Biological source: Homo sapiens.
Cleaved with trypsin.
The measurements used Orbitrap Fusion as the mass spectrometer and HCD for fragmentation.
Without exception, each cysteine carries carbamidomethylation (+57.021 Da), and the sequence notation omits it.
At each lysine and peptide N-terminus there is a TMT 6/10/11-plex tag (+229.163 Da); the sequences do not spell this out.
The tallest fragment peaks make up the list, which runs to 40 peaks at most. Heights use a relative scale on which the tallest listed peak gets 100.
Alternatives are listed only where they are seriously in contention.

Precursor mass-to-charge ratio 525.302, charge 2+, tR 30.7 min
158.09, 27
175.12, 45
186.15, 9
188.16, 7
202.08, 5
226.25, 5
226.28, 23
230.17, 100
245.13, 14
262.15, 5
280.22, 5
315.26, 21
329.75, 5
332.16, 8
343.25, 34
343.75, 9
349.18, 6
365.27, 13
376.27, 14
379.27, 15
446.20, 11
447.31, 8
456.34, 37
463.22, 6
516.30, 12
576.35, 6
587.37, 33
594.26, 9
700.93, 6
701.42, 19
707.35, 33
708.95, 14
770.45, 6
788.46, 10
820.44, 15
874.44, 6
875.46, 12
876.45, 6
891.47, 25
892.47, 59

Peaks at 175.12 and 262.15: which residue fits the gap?
The observed gap, 87.03, agrees with the residue mass of serine (S), 87.03.

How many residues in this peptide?
The peptide has 7 residues.

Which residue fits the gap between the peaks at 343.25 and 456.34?
gap=113.09; residue=leucine or isoleucine (L/I); residue mass=113.08

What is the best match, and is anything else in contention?
ILMNSSR
ID confidence: confident, 99%

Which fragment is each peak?
y1-NH3 at 158.09; y1 at 175.12; int NS at 202.08; tag ion at 230.17; y2-NH3 at 245.13; y2 at 262.15; a1 at 315.26; y3-NH3 at 332.16; b1 at 343.25; y3 at 349.18; y4-NH3 at 446.20; b2 at 456.34; y4 at 463.22; parent-H2O²⁺ at 516.30; b3 at 587.37; y5 at 594.26; b4 at 701.42; y6 at 707.35; b5-H2O at 770.45; b5 at 788.46

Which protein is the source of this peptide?
Elongation factor G, mitochondrial (GFM1, Q96RP9), residues 341 to 347.

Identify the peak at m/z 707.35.
That's y6 at m/z 707.35, in other words the last 6 residues (LMNSSR), charge 1+.

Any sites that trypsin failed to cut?
None present.